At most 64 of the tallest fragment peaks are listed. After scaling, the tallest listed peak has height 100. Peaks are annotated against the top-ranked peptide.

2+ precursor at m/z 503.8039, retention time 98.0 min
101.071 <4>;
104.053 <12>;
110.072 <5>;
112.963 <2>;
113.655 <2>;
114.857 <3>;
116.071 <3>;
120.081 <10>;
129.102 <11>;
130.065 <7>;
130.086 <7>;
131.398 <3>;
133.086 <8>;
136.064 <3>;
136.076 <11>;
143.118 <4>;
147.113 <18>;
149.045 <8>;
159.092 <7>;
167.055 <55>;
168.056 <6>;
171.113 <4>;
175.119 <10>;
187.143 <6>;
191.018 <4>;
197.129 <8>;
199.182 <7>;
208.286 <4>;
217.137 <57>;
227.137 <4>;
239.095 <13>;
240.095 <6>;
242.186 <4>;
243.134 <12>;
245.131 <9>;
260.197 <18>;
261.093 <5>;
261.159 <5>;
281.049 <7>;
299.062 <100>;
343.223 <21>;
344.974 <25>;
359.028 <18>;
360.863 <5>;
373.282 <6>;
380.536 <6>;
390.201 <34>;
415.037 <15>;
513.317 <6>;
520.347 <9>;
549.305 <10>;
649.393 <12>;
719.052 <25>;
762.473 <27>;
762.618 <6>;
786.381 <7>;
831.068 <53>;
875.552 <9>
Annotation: 147.11 (y1); 260.20 (y2); 373.28 (y3); 520.35 (y4); 649.39 (y5); 762.47 (y6); 875.55 (y7); 245.13 (b2); 129.10 (y1-18); 130.09 (y1-17); 242.19 (y2-18); 217.14 (a2); 390.20 (internal IEF); 104.05 (immonium M); 120.08 (immonium F)
Putative peptide: MIIEFIIK
How sure: 0.99
Molecular formula: C49H83N9O11S
Mass error: -0.0 ppm
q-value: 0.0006
Protein: Uncharacterized protein (g.22826, A0A1B6GFY3)
Position in protein: 393-400

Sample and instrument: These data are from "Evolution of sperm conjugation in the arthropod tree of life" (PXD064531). Sample conditions: organism: Cuerna striata; material: spermatostyles (pooled from several males); extract: SDS-PAGE gel slice, in-gel tryptic digest; fraction: gel slice 3. The protease used was trypsin. Data acquired on Orbitrap Fusion Lumos.